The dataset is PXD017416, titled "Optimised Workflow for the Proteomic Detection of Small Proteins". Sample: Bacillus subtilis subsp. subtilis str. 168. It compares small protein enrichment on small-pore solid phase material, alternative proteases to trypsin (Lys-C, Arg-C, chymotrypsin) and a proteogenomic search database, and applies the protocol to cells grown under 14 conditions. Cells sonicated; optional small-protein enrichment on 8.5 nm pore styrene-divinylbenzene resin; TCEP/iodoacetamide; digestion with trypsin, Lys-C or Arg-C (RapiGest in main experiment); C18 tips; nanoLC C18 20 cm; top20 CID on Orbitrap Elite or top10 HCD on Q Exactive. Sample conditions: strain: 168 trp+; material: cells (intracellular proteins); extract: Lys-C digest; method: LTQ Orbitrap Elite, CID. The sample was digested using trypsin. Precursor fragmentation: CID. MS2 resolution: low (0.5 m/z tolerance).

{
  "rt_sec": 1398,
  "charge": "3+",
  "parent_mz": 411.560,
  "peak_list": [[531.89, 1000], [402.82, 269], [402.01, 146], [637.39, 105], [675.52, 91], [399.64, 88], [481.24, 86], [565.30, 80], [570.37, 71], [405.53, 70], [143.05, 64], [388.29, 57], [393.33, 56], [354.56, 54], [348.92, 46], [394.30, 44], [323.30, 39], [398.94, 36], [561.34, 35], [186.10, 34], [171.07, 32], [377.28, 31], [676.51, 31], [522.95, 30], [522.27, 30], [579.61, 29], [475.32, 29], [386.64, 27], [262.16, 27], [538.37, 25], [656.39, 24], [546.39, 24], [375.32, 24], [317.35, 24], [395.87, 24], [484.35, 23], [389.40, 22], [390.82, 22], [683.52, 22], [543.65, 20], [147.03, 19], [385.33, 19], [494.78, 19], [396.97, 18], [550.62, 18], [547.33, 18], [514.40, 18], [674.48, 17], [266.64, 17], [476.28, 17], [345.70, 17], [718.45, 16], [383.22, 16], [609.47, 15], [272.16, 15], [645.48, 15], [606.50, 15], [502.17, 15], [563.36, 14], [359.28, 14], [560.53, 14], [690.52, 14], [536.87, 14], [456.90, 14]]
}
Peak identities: y10++ 531.89 | y9++ 481.24 | a2 143.05 | b2 171.07
Peptide call: GITGSTALFHTK, probability 95%
Intensity explained: 35%; Bond coverage: 2 of 11; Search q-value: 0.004; From protein: Succinate--CoA ligase [ADP-forming] subunit alpha (sucD, P80865); Residues: 15-26; Organism: Bacillus subtilis; Residues whose order the peaks leave open: G1-I2, G4-K12